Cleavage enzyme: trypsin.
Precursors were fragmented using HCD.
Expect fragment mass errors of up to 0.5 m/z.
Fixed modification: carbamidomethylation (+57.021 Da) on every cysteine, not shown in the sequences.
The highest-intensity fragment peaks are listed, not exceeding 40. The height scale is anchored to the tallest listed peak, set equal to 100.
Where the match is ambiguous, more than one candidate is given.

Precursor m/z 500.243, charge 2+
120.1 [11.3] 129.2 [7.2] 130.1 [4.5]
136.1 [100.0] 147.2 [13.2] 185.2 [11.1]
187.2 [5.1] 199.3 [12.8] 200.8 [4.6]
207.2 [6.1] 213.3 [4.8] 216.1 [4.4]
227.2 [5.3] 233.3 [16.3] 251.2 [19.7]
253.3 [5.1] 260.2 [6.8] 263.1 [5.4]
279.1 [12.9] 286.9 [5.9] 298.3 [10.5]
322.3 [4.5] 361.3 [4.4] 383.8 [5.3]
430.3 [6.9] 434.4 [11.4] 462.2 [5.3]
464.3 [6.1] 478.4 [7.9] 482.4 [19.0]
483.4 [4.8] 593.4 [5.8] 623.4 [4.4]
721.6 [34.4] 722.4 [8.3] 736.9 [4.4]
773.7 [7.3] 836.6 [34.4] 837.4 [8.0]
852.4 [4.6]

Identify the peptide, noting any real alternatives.
  YDGADAFLK (99%)

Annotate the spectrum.
- 147.2: y1
- 260.2: y2
- 478.4: y4
- 721.6: y7
- 361.3: y7++
- 836.6: y8
- 279.1: b2
- 129.2: y1-H2O
- 251.2: a2
- 120.1: immonium F
- 837.4: y8 iso1

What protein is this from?
Iron ABC transporter, periplasmic substrate-binding protein (DR_B0125, Q9RZK2), residues 272 to 280.

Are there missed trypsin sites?
No, none.

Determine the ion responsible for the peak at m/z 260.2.
The identity of the m/z 260.2 peak is y2: the last 2 residues (LK), charge 1+.